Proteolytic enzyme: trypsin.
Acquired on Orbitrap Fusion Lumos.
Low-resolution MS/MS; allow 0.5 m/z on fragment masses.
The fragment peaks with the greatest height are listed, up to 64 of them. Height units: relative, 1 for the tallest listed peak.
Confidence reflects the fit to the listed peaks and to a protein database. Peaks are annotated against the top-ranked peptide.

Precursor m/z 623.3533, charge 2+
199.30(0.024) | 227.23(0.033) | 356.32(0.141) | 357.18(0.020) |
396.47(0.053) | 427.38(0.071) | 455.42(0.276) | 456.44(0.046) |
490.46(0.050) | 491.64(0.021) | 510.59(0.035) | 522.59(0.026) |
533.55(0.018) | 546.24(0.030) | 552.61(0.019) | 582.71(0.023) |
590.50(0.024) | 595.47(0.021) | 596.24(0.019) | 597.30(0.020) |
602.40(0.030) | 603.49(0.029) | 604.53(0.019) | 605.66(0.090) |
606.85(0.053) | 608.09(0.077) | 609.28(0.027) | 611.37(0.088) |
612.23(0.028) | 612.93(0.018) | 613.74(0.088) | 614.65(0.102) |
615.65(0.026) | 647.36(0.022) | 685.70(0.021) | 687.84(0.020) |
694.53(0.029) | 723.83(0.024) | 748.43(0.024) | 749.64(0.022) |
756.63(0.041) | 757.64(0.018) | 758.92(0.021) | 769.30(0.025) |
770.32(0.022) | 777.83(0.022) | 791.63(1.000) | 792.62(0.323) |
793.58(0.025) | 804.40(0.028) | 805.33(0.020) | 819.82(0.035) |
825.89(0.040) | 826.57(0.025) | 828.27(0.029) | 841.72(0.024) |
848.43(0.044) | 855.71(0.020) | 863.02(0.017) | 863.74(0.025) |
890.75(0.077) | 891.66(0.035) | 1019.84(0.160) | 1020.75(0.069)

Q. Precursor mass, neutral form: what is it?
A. Computed: 1244.692 Da. Method: (m/z − 1.00728) × 2.

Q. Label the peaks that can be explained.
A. 490.46 y4, 694.53 y6, 791.63 y7, 890.75 y8, 1019.84 y9, 227.23 b2, 356.32 b3, 455.42 b4, 552.61 b5, 756.63 b7, 199.30 a2, 427.38 a4, 614.65 parent-18(2+), 357.18 b3 13C, 456.44 b4 13C, 491.64 y4 13C, 757.64 b7 13C, 792.62 y7 13C, 891.66 y8 13C, 1020.75 y9 13C

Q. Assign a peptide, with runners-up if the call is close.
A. LIEVPGFPAFR
Confidence: almost certain
Other possibilities: none

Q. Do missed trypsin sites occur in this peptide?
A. None.

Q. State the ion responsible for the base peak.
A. m/z 791.63 corresponds to y7, i.e. the last 7 residues (PGFPAFR), charge 1+.

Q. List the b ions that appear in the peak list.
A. b2, b3, b4, b5 and b7.

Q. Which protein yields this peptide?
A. Glycosyltransferase (SELMODRAFT_165329, D8QU40), residues 178 to 188.